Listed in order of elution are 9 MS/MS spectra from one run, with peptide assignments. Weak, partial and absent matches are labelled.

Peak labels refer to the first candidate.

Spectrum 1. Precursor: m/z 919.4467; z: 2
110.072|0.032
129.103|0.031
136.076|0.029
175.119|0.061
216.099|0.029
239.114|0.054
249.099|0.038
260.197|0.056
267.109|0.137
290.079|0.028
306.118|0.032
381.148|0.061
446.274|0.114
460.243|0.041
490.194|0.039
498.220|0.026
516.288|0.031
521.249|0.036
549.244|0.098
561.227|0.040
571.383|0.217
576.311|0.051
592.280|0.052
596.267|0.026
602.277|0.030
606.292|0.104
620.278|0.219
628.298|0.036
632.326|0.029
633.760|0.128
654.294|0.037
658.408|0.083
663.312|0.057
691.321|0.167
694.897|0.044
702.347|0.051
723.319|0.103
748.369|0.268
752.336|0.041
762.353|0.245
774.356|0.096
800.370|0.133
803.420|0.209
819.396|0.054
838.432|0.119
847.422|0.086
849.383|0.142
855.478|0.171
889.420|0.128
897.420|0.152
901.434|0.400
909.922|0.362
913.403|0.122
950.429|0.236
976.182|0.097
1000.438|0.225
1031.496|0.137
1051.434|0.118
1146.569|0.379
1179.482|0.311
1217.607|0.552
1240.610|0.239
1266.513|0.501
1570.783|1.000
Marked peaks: 260.197 = y2, 571.383 = y5, 658.408 = y6, 1146.569 = y10, 1217.607 = y11, 1570.783 = y16, 267.109 = b2, 381.148 = b4, 549.244 = b6, 620.278 = b7, 691.321 = b8, 762.353 = b9, 1051.434 = b11, 1179.482 = b12, 1266.513 = b13, 633.760 = b13^2+, 129.103 = y1-H2O, 748.369 = y15-H2O^2+, 249.099 = b2-H2O, 306.118 = b3-H2O, 602.277 = b7-H2O, 239.114 = a2, 521.249 = a6, 592.280 = a7, 216.099 = int QS, 290.079 = int C[Carbamidomethyl]E, 110.072 = imm. H
ID: HEGGPAAAAC[Carbamidomethyl]EQSPTLLK isolated at M+1 (confidence 0.99)

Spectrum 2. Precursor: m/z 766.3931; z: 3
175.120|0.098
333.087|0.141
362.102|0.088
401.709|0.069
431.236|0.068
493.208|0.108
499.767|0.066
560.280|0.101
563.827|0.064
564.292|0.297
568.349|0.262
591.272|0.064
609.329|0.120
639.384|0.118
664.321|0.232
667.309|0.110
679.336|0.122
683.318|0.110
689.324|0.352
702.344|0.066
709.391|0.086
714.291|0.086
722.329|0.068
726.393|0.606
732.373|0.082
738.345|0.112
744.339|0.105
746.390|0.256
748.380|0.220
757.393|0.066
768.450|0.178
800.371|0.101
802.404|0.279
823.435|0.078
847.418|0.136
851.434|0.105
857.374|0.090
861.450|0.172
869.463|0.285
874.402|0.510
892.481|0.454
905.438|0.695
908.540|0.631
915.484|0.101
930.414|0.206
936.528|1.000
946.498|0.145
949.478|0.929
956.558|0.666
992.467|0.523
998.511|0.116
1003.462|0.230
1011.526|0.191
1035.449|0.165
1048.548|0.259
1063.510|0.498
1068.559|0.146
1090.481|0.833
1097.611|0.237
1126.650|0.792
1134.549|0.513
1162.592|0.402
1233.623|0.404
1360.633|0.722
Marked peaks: 175.120 = y1, 679.336 = y5, 905.438 = y7, 992.467 = y8, 1063.510 = y9, 1134.549 = y10, 1360.633 = y12, 726.393 = b8, 823.435 = b9, 936.528 = b10
ID: RLAGEAAGPLPEAASPEFVEER isolated at M+1 (confidence 0.90)

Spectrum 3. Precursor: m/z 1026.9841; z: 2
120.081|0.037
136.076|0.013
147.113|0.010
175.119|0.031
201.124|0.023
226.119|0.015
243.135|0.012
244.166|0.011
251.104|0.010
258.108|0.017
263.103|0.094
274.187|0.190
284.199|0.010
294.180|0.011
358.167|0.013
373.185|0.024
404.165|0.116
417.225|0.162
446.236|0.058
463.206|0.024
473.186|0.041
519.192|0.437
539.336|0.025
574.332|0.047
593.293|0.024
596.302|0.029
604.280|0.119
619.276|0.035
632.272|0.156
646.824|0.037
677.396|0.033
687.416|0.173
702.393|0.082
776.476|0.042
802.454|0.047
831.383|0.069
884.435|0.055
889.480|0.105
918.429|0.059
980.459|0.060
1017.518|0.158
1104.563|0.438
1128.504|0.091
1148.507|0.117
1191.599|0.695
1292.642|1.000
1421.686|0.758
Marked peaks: 175.119 = y1, 274.187 = y2, 446.236 = y4, 574.332 = y5, 687.416 = y6, 889.480 = y8, 1104.563 = y10, 1191.599 = y11, 596.302 = y11^2+, 1292.642 = y12, 646.824 = y12^2+, 1421.686 = y13, 404.165 = b3, 519.192 = b4, 632.272 = b5, 604.280 = a5, 243.135 = int IE, 263.103 = int FD, 120.081 = imm. F
ID: C[Pyro-carbamidomethyl]LFDIETSSQSDLKGDVR (confidence 0.70)

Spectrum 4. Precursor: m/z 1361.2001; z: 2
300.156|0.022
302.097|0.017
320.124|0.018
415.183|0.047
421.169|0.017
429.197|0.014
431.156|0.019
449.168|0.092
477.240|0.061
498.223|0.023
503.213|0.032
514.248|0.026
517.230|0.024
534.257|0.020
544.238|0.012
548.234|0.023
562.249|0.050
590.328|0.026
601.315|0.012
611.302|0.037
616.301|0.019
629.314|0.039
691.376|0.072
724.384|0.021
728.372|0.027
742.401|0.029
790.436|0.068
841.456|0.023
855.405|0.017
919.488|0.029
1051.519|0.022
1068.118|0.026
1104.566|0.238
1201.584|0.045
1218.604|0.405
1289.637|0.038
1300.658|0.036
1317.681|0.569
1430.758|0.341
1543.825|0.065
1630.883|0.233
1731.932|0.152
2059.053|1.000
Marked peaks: 477.240 = y4, 590.328 = y5, 691.376 = y6, 790.436 = y7, 919.488 = y8, 1104.566 = y10, 1218.604 = y11, 1317.681 = y12, 1430.758 = y13, 1543.825 = y14, 1630.883 = y15, 1731.932 = y16, 2059.053 = y19, 320.124 = b3, 449.168 = b4, 562.249 = b5, 1289.637 = b12, 1201.584 = y11-NH3, 1300.658 = y12-NH3, 431.156 = b4-H2O, 544.238 = b5-H2O, 421.169 = a4, 534.257 = a5, 300.156 = int GEI, 302.097 = int DGE, 415.183 = int DGEI, 429.197 = int PTET, 629.314 = int PTETSL
ID: FDGEIVPTETSLIVNGQEVTISNTR isolated at M+2 (confidence 0.99)

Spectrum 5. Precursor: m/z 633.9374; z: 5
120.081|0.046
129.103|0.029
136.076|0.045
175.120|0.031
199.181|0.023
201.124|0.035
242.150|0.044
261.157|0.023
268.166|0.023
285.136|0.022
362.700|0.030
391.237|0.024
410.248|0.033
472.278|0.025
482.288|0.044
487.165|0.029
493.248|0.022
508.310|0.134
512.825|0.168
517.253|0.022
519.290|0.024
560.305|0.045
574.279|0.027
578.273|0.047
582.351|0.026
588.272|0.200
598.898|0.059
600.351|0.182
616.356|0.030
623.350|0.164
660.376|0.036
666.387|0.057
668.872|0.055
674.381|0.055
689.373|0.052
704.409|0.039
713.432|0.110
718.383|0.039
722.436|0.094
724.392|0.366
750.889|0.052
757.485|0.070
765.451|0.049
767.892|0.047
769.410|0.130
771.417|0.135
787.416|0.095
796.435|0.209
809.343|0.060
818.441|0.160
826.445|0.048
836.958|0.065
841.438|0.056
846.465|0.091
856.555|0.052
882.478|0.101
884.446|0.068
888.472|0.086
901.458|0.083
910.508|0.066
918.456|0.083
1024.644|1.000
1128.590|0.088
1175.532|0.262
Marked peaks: 261.157 = y2, 689.373 = y6, 918.456 = y8, 1175.532 = y10, 588.272 = y10^2+, 285.136 = b2, 722.436 = b6, 410.248 = b7^2+, 508.310 = b9^2+, 668.872 = b12^2+, 796.435 = b15^2+, 129.103 = y1-H2O, 493.248 = b4-NH3, 616.356 = b11-H2O^2+, 787.416 = b15-H2O^2+, 836.958 = b16-H2O^2+, 487.165 = int PC[Carbamidomethyl]ND, 120.081 = imm. F
ID: HFKPVLPPVFSSPTGVVTVPC[Carbamidomethyl]NDTDLVNK isolated at M+1 (confidence 0.90)

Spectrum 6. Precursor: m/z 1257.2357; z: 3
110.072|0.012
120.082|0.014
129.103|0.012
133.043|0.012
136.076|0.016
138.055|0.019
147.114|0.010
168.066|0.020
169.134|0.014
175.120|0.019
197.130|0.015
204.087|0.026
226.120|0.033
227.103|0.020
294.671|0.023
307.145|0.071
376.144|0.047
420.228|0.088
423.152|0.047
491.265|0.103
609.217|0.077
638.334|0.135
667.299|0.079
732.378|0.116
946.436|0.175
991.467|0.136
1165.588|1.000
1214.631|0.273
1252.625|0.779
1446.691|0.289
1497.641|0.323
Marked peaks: 147.114 = y1, 307.145 = y2, 420.228 = y3, 491.265 = y4, 638.334 = y5, 1165.588 = y10, 1252.625 = y11, 609.217 = b6, 129.103 = y1-H2O, 423.152 = int DGSY, 110.072 = imm. H, 120.082 = imm. F, 133.043 = imm. C(cam), 136.076 = imm. Y
ID: ADGSYDC[Carbamidomethyl]QLM[Oxidation]PAEEGPIHDVQWSPSTLEFALC[Carbamidomethyl]K isolated at M+2 (confidence 0.80)

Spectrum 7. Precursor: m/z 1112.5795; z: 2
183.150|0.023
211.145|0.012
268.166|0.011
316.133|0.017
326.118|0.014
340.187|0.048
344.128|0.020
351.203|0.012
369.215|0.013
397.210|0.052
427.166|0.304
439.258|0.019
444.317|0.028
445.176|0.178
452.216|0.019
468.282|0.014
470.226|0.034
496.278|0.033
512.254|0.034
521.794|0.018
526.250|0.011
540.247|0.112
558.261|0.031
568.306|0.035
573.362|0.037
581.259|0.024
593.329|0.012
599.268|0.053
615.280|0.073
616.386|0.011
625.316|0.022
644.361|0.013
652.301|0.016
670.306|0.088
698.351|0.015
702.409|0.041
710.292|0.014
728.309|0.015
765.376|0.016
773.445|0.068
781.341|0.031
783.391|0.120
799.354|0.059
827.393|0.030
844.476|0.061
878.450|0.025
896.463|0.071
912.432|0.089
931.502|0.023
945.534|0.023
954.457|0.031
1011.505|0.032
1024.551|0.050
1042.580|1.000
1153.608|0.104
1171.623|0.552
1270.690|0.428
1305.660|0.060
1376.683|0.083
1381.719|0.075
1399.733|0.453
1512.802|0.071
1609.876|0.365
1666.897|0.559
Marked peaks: 444.317 = y4, 573.362 = y5, 702.409 = y6, 773.445 = y7, 844.476 = y8, 945.534 = y9, 1042.580 = y10, 521.794 = y10^2+, 1171.623 = y11, 1270.690 = y12, 1399.733 = y13, 1512.802 = y14, 1609.876 = y15, 1666.897 = y16, 344.128 = b3, 445.176 = b4, 558.261 = b5, 615.280 = b6, 954.457 = b9, 1024.551 = y10-H2O, 1153.608 = y11-H2O, 1381.719 = y13-H2O, 326.118 = b3-H2O, 427.166 = b4-H2O, 540.247 = b5-H2O, 316.133 = a3, 183.150 = int PI-CO, 211.145 = int PI, 268.166 = int LGP, 340.187 = int PIE, 369.215 = int TLGP, 397.210 = int GPIE, 439.258 = int PIEV, 470.226 = int PTAAE, 599.268 = int PTAAEE
ID: C[Pyro-carbamidomethyl]SITLGPIEVEPTAAEEALLK (confidence 0.70)

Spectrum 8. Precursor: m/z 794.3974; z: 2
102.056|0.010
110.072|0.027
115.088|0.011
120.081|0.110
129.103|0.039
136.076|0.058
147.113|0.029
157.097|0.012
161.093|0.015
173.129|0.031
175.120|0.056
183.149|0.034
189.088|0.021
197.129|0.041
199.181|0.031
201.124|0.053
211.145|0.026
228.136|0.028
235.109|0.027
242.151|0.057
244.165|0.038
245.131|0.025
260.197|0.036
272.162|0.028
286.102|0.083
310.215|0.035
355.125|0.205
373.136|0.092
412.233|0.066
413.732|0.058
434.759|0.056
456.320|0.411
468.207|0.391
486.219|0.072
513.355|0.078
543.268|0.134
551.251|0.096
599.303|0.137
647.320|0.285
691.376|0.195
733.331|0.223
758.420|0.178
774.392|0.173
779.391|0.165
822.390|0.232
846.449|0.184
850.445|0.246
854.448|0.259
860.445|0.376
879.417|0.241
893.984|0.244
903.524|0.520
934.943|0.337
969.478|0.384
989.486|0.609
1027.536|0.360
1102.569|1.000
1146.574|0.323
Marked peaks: 147.113 = y1, 412.233 = y4, 543.268 = y5, 860.445 = y8, 989.486 = y9, 1102.569 = y10, 286.102 = b3, 373.136 = b4, 486.219 = b5, 599.303 = b6, 129.103 = y1-H2O, 355.125 = b4-H2O, 468.207 = b5-H2O, 272.162 = int ASL, 102.056 = imm. E, 110.072 = imm. H, 120.081 = imm. F
ID: [Formyl]-DAASLIEFAVMHAGK (confidence 0.45)

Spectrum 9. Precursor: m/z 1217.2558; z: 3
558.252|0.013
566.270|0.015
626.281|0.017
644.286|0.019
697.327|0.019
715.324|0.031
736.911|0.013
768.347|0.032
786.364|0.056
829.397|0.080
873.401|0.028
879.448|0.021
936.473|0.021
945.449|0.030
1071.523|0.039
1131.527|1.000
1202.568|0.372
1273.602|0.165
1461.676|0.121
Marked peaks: 644.286 = b7, 715.324 = b8, 786.364 = b9, 873.401 = b10, 1071.523 = b12, 626.281 = b7-H2O, 697.327 = b8-H2O, 768.347 = b9-H2O
ID: EVASAGEAASVVELSQEVAEAAASTAAPSGPM[Oxidation]TWAER isolated at M+3 (confidence 0.55)

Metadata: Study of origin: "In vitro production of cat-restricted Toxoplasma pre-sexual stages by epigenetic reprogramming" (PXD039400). The study covers Homo sapiens and Toxoplasma gondii RH. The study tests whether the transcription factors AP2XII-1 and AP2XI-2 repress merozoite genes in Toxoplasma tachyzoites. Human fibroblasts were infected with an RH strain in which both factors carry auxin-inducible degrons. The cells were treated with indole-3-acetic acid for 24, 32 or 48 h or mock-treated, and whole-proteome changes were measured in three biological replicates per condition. Recorded for this sample: strain: RH AP2XII-1 mAID / AP2XI-2 mAID; material: infected human foreskin fibroblast cells; genotype: AP2XII-1 and AP2XI-2 conditional double knockdown (auxin-inducible degron); treatment: indole-3-acetic acid (AP2 depletion); time: 48 h; medium: DMEM with 10% fetal bovine serum. The peptides come from proteins digested with trypsin. For these measurements the instrument was Q Exactive HF.